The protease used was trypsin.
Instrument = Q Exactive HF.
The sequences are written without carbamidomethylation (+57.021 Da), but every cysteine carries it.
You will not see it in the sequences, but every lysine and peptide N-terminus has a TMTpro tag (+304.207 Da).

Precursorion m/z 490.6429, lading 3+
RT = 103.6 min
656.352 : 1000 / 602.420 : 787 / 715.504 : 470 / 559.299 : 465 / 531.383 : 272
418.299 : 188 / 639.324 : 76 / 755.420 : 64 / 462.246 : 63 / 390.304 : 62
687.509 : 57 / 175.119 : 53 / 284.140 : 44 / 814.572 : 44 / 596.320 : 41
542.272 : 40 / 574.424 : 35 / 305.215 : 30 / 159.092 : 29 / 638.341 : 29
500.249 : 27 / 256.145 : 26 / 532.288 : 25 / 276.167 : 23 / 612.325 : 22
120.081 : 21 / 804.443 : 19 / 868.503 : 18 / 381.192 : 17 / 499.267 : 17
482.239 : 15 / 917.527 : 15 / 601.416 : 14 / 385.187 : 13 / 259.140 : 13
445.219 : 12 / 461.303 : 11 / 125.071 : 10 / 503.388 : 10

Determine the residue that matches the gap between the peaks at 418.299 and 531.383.
For a gap of 113.084, the match is leucine or isoleucine (L/I), with residue mass 113.084.

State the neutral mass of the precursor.
1468.907 Da [(m/z − 1.00728) × 3].

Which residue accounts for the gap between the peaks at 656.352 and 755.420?
The observed gap, 99.068, agrees with the residue mass of valine (V), 99.068.

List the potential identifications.
ILALVPPWTR [firm]

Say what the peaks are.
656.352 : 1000 y5 / 602.420 : 787 b3 / 715.504 : 470 b4 / 559.299 : 465 y4 / 531.383 : 272 b2
418.299 : 188 b1 / 639.324 : 76 y5-NH3 / 755.420 : 64 y6 / 462.246 : 63 y3 / 390.304 : 62 a1
687.509 : 57 a4 / 175.119 : 53 y1 / 284.140 : 44 internal PW / 814.572 : 44 b5 / 596.320 : 41 none
542.272 : 40 y4-NH3 / 574.424 : 35 a3 / 305.215 : 30 tag ion / 159.092 : 29 immonium W / 638.341 : 29 y5-H2O
500.249 : 27 none / 256.145 : 26 internal PW-CO / 532.288 : 25 none / 276.167 : 23 y2 / 612.325 : 22 none
120.081 : 21 none / 804.443 : 19 none / 868.503 : 18 y7 / 381.192 : 17 internal PPW / 499.267 : 17 none
482.239 : 15 internal PPWT / 917.527 : 15 none / 601.416 : 14 none / 385.187 : 13 internal PWT / 259.140 : 13 y2-NH3
445.219 : 12 y3-NH3 / 461.303 : 11 none / 125.071 : 10 none / 503.388 : 10 a2

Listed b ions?
b1, b2, b3, b4 and b5.

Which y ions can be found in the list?
y1, y2, y3, y4, y5, y6 and y7.